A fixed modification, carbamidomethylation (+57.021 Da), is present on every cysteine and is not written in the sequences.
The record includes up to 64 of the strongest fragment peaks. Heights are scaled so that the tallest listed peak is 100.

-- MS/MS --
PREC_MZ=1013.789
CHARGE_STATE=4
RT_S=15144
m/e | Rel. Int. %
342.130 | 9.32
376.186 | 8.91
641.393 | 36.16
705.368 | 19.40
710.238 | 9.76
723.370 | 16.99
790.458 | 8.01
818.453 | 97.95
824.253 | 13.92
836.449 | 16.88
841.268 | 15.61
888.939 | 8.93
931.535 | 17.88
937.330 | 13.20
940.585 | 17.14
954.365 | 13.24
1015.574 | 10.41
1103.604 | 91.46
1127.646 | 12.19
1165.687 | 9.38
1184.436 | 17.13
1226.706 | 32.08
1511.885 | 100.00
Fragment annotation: 376.186 is y3; 705.368 is y6-H2O; 710.238 is b5; 723.370 is y6; 818.453 is y7-H2O; 824.253 is b6-NH3; 836.449 is y7; 841.268 is b6; 931.535 is y8-H2O; 937.330 is b7-NH3; 954.365 is b7; 1103.604 is y10; 1184.436 is b9; 1511.885 is y14
Best candidate: QCCFNMLTELVNVLPGALTQHIPVLVPGIIFSLNDK picked at isotope +1 (confidence 85%) / other (confidence 15%)
Modifications: only the fixed ones
Elemental formula: C183H296N46O51S3
Calculated monoisotopic mass: 4050.1145 Da
Intensity explained: 76%
Cleavages seen: 9 of 35
Source protein: Cullin-associated NEDD8-dissociated protein 1 (CAND1, Q86VP6)
Protein's organism: Homo sapiens
Neutral mass: 4051.127 Da (M+1 peak)
Order not shown by the fragments: Q1-N5, T8-E9, L10-I22, P23-V26, P27-I29, F31-L33, N34-K36

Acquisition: The sample was obtained from Homo sapiens. Sample conditions: material: cell line; strain: OVCAR3. Peptides were generated by digestion with trypsin. Fragmentation by HCD.